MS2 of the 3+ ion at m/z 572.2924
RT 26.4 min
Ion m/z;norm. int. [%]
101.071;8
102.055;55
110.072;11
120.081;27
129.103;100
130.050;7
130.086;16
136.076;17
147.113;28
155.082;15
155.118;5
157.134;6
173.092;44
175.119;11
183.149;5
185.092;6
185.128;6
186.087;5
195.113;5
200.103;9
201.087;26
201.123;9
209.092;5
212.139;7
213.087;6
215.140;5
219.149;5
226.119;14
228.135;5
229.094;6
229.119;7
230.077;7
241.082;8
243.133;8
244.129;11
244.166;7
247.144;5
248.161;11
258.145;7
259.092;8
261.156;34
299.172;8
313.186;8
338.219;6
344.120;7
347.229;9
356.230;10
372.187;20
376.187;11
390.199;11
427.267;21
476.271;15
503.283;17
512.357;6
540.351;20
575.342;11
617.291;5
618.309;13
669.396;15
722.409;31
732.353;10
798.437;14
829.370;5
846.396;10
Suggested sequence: KVQALEEANNDLENK
Reliability: secure, 99%
PTMs: none
Monoisotopic mass: 1713.8533 Da
Explained intensity: 52%
Cleavages seen: 12 of 14
Protein: Keratin, type I cytoskeletal 9 (KRT9, P35527)
Protein positions: 170-184
Order not shown by the fragments: K1-Q3
Peak labels: y(1)+ (147.113), y(2)+ (261.156), y(3)+ (390.199), y(4)+ (503.283), y(5)+ (618.309), y(6)+ (732.353), y(7)+ (846.396), b(3)+ (356.230), b(4)+ (427.267), b(5)+ (540.351), b(6)+ (669.396), b(7)+ (798.437), y(1)-H2O+ (129.103), y(1)-NH3+ (130.086), y(2)-NH3+ (244.129), y(3)-H2O+ (372.187), y(7)-NH3+ (829.370), b(3)-H2O+ (338.219), a(5)+ (512.357), internal-VQA (299.172), internal-QAL (313.186), internal-NND (344.120), imm(Q) (101.071), imm(E) (102.055)

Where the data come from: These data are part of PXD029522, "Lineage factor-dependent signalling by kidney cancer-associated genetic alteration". Organism of origin: Homo sapiens. Experimental condition: material: cells; health: clear cell renal cell carcinoma; treatment: anti-HIF2A pull-down. Protease for the digest: trypsin. Fragmentation by HCD; spectra measured on Q Exactive.